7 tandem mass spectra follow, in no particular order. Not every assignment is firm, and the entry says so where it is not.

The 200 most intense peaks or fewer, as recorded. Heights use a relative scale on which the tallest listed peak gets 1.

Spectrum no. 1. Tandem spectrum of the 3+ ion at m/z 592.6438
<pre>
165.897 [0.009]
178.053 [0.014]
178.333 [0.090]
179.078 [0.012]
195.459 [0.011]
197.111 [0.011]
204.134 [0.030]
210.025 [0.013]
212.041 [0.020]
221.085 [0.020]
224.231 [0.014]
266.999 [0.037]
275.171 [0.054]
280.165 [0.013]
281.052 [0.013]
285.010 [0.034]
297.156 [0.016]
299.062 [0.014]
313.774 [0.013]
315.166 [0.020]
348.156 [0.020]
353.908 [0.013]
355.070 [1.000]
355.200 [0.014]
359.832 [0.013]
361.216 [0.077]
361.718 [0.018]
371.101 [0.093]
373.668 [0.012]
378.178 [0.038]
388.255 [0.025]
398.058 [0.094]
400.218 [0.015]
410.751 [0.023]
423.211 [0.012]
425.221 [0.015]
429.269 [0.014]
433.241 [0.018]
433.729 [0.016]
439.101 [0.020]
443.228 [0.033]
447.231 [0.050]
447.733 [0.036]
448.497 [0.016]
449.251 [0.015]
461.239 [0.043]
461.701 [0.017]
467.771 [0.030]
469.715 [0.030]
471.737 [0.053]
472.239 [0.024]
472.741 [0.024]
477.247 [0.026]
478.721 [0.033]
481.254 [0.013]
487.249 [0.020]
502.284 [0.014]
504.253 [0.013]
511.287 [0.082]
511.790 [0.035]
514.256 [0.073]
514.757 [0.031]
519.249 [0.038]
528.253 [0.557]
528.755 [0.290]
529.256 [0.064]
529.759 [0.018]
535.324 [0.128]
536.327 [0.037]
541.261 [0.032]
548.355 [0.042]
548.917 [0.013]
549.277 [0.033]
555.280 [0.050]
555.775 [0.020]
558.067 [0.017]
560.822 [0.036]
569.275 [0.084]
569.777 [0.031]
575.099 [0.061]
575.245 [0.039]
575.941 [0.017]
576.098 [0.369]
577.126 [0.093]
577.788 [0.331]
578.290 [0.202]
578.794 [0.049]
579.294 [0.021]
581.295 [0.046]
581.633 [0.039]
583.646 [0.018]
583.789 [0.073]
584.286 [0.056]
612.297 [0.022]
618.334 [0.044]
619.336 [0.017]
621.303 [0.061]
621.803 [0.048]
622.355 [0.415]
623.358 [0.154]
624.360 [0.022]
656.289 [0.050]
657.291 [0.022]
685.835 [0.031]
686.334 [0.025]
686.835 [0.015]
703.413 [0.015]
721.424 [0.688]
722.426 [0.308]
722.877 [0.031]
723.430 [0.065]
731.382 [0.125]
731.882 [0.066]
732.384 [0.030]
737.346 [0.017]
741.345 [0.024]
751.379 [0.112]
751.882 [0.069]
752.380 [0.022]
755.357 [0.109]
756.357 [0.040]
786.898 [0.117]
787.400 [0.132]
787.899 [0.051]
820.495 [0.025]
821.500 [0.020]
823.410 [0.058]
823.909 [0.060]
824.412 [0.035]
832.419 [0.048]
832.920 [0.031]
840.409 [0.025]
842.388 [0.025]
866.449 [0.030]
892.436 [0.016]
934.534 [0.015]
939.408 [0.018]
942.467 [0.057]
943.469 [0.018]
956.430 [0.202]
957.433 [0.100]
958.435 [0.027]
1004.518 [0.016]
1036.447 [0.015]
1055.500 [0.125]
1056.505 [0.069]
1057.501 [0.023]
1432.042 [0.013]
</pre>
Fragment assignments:
  204.134 y2
  275.171 y3
  388.255 y4
  535.324 y5
  622.355 y6
  721.424 y7
  361.216 y7^2
  820.495 y8
  410.751 y8^2
  934.534 y9
  467.771 y9^2
  511.287 y10^2
  560.822 y11^2
  618.334 y12^2
  731.382 y14^2
  315.166 b3
  541.261 b5
  656.289 b6
  755.357 b7
  842.388 b8
  956.430 b9
  1055.500 b10
  703.413 y7-18
  502.284 y10-18^2
  786.898 y15-17^2
  297.156 b3-18
  737.346 b7-18
  939.408 b9-17
  400.218 internal VSNV
  361.718 y7^2+i
  511.790 y10^2+i
  536.327 y5+i
  623.358 y6+i
  624.360 y6+2i
  657.291 b6+i
  722.426 y7+i
  723.430 y7+2i
  731.882 y14^2+i
  732.384 y14^2+2i
  756.357 b7+i
  787.400 y15-17^2+i
  787.899 y15-17^2+2i
  821.500 y8+i
  957.433 b9+i
  958.435 b9+2i
  1056.505 b10+i
  1057.501 b10+2i
Rank 1: VSQPEDVSNVVSFLAGK [0.99]
Mass error: -0.3 ppm | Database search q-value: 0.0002 | Taxon: Staphylococcus aureus | Residues whose order the peaks leave open: V1-Q3, P4-E5, G16-K17

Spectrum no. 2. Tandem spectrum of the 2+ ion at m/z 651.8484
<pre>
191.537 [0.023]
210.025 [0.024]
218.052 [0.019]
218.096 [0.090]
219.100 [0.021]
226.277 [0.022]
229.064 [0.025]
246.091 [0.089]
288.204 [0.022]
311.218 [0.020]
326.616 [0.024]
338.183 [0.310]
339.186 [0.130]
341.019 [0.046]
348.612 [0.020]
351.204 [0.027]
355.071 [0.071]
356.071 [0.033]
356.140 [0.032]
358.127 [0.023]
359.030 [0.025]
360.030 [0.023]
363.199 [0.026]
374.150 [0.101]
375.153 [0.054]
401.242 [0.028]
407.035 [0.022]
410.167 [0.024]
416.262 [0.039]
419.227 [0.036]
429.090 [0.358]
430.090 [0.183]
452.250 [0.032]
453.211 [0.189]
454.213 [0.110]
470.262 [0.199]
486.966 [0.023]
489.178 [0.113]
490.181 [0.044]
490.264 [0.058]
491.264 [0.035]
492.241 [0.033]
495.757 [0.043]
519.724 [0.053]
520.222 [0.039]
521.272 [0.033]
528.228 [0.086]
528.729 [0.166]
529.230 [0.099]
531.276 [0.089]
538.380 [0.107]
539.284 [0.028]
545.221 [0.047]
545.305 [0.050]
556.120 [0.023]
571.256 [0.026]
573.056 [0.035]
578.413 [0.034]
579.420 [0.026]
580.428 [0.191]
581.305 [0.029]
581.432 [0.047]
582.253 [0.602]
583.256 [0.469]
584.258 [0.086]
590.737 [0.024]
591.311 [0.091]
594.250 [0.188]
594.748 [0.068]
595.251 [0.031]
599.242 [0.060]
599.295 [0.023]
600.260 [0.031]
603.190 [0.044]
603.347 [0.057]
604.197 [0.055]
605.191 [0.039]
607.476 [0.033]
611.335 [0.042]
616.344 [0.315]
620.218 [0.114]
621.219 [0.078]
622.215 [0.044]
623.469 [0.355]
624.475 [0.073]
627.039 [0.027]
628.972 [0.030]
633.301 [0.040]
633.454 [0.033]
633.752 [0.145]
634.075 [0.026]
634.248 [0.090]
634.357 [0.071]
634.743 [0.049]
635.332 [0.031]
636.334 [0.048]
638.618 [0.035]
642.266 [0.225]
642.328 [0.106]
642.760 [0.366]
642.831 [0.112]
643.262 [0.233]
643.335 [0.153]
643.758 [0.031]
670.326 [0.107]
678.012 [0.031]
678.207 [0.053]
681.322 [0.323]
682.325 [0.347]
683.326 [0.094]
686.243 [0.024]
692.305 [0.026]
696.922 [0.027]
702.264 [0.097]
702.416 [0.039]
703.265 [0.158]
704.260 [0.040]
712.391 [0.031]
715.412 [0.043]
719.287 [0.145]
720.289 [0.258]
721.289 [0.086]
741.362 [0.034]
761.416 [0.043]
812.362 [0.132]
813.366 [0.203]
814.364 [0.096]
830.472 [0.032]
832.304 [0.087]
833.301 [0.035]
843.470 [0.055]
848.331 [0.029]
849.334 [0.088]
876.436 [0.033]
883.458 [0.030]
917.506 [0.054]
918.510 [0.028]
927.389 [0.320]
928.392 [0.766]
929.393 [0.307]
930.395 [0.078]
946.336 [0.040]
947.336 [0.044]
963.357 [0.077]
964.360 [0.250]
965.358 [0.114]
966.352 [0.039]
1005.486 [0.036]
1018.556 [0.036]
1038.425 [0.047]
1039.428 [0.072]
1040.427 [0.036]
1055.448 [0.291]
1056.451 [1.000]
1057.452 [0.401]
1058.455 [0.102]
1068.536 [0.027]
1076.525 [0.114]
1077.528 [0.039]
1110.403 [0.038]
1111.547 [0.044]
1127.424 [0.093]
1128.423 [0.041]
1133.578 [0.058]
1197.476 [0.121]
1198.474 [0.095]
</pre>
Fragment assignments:
  363.199 y3
  492.241 y4
  591.311 y5
  761.416 y7
  876.436 y8
  1005.486 y9
  1076.525 y10
  712.391 b7
  643.335 precursor-17^2
  1077.528 y10+i
Rank 1: LLAEDGIVESTR [0.90]
Mass error: -0.3 ppm | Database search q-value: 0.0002 | Residues whose order the peaks leave open: G6-I7, S10-R12

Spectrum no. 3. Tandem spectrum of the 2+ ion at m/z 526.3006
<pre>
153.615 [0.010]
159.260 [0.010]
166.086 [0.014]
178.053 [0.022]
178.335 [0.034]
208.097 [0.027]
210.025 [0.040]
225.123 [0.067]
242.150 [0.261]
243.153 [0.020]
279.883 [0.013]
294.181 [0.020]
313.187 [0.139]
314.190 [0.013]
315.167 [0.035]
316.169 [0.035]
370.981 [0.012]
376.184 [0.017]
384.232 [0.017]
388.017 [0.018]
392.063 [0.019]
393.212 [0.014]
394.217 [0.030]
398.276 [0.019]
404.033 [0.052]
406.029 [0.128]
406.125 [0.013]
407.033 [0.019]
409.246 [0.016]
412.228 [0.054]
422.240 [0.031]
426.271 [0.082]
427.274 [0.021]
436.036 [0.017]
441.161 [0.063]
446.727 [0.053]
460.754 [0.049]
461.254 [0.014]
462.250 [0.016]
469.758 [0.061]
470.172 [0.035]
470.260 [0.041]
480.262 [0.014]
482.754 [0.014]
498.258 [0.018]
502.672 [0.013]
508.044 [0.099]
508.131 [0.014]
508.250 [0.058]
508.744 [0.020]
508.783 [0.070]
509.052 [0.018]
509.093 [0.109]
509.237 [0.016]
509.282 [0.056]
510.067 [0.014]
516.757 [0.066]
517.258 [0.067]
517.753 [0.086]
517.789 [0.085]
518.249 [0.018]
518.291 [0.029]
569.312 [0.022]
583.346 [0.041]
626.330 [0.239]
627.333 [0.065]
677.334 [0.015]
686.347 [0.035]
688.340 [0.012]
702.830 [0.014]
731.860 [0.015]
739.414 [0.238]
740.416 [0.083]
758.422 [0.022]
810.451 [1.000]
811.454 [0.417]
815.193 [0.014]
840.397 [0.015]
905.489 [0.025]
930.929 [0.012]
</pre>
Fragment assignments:
  294.181 y2
  422.240 y3
  569.312 y4
  626.330 y5
  739.414 y6
  810.451 y7
  469.758 y8^2
  242.150 b2
  313.187 b3
  426.271 b4
  758.422 b7
  905.489 b8
  225.123 b2-17
  409.246 b4-17
  398.276 a4
  517.789 precursor-17^2
  243.153 b2+i
  314.190 b3+i
  427.274 b4+i
  470.260 y8^2+i
  518.291 precursor-17^2+i
  627.333 y5+i
  740.416 y6+i
  811.454 y7+i
Rank 1: IQALGFQFK [0.99]
Mass error: +0.4 ppm | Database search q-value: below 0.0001 | Taxon: Staphylococcus aureus | Residues whose order the peaks leave open: none

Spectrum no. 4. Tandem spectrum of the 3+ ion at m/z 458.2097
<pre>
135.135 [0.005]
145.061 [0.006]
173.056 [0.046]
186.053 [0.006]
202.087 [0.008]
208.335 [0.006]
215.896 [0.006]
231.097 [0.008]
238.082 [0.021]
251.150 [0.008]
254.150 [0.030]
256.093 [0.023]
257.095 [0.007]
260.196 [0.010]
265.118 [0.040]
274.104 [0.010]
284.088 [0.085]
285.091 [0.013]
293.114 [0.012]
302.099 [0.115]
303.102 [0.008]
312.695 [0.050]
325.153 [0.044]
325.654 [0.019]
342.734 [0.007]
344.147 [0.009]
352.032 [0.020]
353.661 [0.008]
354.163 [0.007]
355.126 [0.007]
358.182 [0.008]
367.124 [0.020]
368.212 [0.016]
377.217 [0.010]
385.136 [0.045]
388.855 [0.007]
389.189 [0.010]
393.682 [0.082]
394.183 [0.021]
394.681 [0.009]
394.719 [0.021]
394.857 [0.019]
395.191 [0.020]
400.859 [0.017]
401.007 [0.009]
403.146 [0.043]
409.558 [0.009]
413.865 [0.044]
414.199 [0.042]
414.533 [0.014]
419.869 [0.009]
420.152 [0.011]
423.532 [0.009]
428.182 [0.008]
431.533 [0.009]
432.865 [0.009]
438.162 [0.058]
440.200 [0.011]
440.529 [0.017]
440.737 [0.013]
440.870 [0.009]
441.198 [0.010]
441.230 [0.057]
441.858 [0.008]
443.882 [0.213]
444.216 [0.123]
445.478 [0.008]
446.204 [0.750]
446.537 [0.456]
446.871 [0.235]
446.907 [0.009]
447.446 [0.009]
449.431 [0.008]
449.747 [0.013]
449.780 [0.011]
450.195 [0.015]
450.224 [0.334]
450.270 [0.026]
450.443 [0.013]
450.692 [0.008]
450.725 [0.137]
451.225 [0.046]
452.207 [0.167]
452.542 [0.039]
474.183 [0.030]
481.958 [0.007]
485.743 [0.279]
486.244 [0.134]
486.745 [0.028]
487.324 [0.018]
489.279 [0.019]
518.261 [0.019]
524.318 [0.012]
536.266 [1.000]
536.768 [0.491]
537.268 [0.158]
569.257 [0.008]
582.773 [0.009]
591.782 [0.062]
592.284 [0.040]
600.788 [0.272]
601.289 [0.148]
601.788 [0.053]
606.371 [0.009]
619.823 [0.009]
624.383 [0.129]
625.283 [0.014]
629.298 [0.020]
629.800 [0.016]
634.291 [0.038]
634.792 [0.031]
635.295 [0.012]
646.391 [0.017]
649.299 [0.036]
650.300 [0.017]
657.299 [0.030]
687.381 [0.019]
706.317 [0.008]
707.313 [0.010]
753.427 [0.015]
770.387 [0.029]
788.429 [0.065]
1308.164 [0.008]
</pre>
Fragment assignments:
  649.299 y6
  325.153 y6^2
  393.682 y7^2
  450.224 y8^2
  485.743 y9^2
  536.266 y10^2
  600.788 y11^2
  400.859 y11^3
  629.298 y12^2
  419.869 y12^3
  173.056 b2
  302.099 b3
  403.146 b4
  474.183 b5
  591.782 y11-18^2
  284.088 b3-18
  385.136 b4-18
  569.257 b6-18
  706.317 b7-18
  353.661 b7-18^2
  145.061 a2
  274.104 a3
  452.207 precursor-18^3
  231.097 internal ET
  251.150 internal LH
  285.091 b3-18+i
  303.102 b3+i
  325.654 y6^2+i
  354.163 b7-18^2+i
  394.183 y7^2+i
  394.681 y7^2+2i
  452.542 precursor-18^3+i
  486.244 y9^2+i
  486.745 y9^2+2i
  536.768 y10^2+i
  537.268 y10^2+2i
  592.284 y11-18^2+i
  601.289 y11^2+i
  601.788 y11^2+2i
  629.800 y12^2+i
  650.300 y6+i
Rank 1: DGETALHPSC[Carbamidomethyl]SAK [0.99]
Mass error: -1.2 ppm | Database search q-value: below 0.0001 | Taxon: Staphylococcus aureus | Residues whose order the peaks leave open: P8-K13

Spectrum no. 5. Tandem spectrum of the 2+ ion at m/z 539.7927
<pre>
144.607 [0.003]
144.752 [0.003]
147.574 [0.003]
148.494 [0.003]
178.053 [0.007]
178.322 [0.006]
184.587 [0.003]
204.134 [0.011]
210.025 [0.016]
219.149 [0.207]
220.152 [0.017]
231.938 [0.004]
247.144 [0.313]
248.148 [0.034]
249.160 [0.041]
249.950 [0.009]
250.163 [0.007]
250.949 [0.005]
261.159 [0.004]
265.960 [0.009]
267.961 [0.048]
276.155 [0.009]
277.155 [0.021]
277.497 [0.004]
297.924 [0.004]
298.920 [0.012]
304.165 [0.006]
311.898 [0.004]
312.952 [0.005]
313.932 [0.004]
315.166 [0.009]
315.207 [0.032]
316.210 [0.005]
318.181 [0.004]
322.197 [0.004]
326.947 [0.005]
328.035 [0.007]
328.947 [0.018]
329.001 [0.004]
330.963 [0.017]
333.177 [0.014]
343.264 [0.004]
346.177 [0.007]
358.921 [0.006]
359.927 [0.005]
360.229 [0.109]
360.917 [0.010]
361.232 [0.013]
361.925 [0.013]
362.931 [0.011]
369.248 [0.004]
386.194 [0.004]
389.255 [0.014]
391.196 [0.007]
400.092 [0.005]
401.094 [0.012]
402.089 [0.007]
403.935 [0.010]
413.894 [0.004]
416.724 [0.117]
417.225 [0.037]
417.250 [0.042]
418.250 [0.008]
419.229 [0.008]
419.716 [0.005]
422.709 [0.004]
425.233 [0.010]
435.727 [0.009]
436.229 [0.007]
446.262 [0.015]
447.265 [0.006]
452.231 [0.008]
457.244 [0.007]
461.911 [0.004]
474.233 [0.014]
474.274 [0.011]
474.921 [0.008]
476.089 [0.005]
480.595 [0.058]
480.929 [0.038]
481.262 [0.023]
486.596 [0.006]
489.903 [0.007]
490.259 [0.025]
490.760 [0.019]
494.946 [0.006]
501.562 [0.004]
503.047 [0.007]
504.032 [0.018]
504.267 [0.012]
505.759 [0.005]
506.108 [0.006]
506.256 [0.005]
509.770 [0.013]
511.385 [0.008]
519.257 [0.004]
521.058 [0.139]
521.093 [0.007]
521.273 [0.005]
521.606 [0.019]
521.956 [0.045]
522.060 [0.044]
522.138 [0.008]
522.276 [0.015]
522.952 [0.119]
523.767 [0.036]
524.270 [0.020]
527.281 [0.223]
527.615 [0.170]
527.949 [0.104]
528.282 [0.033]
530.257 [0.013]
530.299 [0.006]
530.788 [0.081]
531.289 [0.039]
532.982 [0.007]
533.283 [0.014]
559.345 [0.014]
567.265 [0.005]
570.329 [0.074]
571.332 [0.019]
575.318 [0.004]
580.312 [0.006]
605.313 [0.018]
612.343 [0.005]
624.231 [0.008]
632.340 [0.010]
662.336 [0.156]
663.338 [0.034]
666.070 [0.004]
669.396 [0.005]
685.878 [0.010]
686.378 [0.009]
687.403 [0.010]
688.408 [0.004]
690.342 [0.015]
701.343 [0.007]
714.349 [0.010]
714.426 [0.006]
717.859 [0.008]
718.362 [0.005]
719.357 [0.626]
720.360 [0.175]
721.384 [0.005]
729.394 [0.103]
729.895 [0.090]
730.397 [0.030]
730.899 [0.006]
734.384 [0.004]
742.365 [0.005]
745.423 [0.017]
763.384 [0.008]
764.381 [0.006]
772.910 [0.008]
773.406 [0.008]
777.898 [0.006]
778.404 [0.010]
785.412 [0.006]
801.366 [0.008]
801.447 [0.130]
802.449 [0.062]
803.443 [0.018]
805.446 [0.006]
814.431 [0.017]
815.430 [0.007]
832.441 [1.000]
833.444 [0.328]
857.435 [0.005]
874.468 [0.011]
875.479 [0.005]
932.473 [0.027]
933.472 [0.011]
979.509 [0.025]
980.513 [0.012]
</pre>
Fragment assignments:
  276.155 y2
  504.267 y4
  605.313 y5
  662.336 y6
  719.357 y7
  832.441 y8
  416.724 y8^2
  979.509 y9
  490.259 y9^2
  247.144 b2
  360.229 b3
  417.250 b4
  474.274 b5
  575.318 b6
  690.342 b7
  932.473 b9
  701.343 y7-18
  814.431 y8-18
  785.412 b8-18
  219.149 a2
  389.255 a4
  530.788 precursor-18^2
  261.159 internal FI
  318.181 internal FIG
  220.152 a2+i
  248.148 b2+i
  361.232 b3+i
  417.225 y8^2+i
  418.250 b4+i
  490.760 y9^2+i
  531.289 precursor-18^2+i
  663.338 y6+i
  720.360 y7+i
  815.430 y8-18+i
  833.444 y8+i
  933.472 b9+i
  980.513 y9+i
Rank 1: VFIGGTDIEK [0.99]
Mass error: +0.2 ppm | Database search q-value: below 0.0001 | Residues whose order the peaks leave open: none

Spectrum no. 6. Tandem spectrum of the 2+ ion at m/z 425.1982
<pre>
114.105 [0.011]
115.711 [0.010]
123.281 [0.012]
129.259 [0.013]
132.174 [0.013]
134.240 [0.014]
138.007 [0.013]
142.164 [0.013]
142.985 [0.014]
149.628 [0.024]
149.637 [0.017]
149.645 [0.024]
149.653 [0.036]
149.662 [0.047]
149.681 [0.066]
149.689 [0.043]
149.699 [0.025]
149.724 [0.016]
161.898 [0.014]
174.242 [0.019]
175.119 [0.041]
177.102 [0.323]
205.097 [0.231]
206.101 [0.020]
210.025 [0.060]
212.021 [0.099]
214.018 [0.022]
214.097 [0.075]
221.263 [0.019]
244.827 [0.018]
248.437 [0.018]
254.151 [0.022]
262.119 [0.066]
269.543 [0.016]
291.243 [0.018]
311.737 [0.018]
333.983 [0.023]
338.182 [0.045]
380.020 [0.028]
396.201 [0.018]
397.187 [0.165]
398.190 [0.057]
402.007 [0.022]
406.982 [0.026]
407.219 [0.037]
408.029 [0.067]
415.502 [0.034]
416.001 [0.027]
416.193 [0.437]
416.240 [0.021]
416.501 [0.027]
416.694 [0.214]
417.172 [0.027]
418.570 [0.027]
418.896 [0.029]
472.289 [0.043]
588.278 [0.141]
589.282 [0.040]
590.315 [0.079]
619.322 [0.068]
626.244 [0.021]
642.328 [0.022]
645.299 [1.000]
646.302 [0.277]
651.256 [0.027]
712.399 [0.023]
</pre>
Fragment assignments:
  175.119 y1
  338.182 y2
  588.278 y4
  645.299 y5
  205.097 b2
  262.119 b3
  177.102 a2
  416.193 precursor-18^2
  206.101 b2+i
  416.694 precursor-18^2+i
  589.282 y4+i
  646.302 y5+i
Rank 1: GFGYSYR [0.75]

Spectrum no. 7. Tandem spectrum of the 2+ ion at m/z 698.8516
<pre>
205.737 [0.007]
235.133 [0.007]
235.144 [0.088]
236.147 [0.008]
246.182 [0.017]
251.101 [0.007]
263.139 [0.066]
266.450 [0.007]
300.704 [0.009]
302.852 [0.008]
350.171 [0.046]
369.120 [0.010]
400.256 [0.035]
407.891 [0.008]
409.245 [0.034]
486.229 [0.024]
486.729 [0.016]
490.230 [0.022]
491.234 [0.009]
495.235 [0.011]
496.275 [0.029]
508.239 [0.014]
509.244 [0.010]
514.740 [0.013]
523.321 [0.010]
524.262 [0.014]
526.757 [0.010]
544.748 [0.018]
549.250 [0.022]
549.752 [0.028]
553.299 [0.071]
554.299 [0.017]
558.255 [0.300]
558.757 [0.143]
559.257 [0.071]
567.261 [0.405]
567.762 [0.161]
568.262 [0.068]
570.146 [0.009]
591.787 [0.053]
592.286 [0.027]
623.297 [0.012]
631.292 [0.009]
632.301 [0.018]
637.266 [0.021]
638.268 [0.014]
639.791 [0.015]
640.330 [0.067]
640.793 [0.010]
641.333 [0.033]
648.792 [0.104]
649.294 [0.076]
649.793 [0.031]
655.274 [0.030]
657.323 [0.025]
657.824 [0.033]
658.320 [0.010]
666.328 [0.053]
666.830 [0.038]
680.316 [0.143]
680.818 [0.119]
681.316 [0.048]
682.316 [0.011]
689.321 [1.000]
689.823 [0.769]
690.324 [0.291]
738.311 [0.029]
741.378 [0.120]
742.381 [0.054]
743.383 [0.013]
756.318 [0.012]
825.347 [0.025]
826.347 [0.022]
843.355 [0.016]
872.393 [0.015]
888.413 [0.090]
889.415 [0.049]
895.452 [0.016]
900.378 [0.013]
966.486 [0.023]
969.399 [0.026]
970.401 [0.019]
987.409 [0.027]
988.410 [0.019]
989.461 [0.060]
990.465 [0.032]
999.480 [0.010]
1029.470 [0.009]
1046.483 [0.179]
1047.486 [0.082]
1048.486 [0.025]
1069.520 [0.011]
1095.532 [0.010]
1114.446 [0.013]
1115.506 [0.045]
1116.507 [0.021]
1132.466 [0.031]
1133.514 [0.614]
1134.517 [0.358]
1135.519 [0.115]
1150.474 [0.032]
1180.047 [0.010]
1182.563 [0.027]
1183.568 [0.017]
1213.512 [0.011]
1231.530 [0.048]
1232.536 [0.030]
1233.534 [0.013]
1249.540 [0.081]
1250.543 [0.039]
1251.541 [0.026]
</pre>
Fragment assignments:
  523.321 y4
  895.452 y7
  966.486 y8
  1095.532 y9
  1182.563 y10
  591.787 y10^2
  631.292 b6
  592.286 y10^2+i
  1183.568 y10+i
Rank 1: TLSEAEQDTFKK [0.90]
Mass error: +0.3 ppm | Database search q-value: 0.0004 | Residues whose order the peaks leave open: T1-L2, Q7-D8, T9-K12

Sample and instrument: Sample organism: Staphylococcus aureus. Activity-based protein profiling was used to find active retaining glycosidases in methicillin-resistant Staphylococcus aureus as possible drug targets. Live USA300 JE2 cells were labelled with a cocktail of three biotinylated glycosidase probes or with DMSO vehicle, in three biological replicates, and the probe-bound proteins were enriched on streptavidin and identified by LC-MS/MS. Candidate enzymes were then tested by CRISPRi silencing for growth, biofilm formation and virulence. Digestion protease: trypsin. Instrument: LTQ Orbitrap; fragmentation: CID.